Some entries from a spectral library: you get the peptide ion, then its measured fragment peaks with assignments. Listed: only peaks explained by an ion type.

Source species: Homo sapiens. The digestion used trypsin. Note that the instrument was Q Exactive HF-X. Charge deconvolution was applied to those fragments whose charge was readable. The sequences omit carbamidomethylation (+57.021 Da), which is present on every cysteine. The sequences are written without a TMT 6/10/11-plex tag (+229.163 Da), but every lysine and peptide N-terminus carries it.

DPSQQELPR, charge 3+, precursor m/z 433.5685
101.07 22 immonium Q
102.06 5 immonium E
112.09 4 immonium R-NH3
158.09 6 y1-NH3
175.12 30 y1
230.11 2 int(QE-CO)
230.17 32 intact tag
240.10 8 int(QE-H2O)
255.15 37 y2-NH3
258.11 5 int(QE)
272.17 37 y2
345.20 100 b1
353.18 2 int(QEL-H2O)
371.19 2 int(QEL)
376.71 2 y6-H2O 2+
385.26 26 y3
442.25 22 b2
496.29 5 y4-H2O
501.29 21 a3
511.27 43 b3-H2O
514.30 24 y4
529.28 23 b3
624.35 9 y5-H2O
625.33 11 y5-NH3
629.35 6 a4
639.33 8 b4-H2O
642.36 20 y5
657.34 7 b4
753.39 6 y6-NH3
Probability: 99%

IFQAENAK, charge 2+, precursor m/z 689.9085
102.06 3 immonium E
120.08 6 immonium F
230.17 100 intact tag
315.26 19 a1
343.26 23 b1
376.28 23 y1
447.31 8 y2
462.33 2 a2
490.32 11 b2
561.36 9 y3
590.39 3 a3
618.38 11 b3
761.44 9 y5
790.47 2 a5
818.46 5 b5
872.47 2 y6-NH3
889.49 5 y6
932.51 5 b6
1003.54 3 b7
1036.57 10 y7
Probability: 99%

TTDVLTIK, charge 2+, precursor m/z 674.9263
230.17 100 intact tag
303.22 7 a1
331.22 10 b1
376.28 59 y1
432.27 4 b2
489.36 11 y2
547.29 45 b3
590.41 16 y3
646.36 16 b4
703.49 9 y4
759.45 12 b5
802.56 10 y5
842.48 6 b6-H2O
860.50 10 b6
1018.64 4 y7
1348.85 70 p
Probability: 99%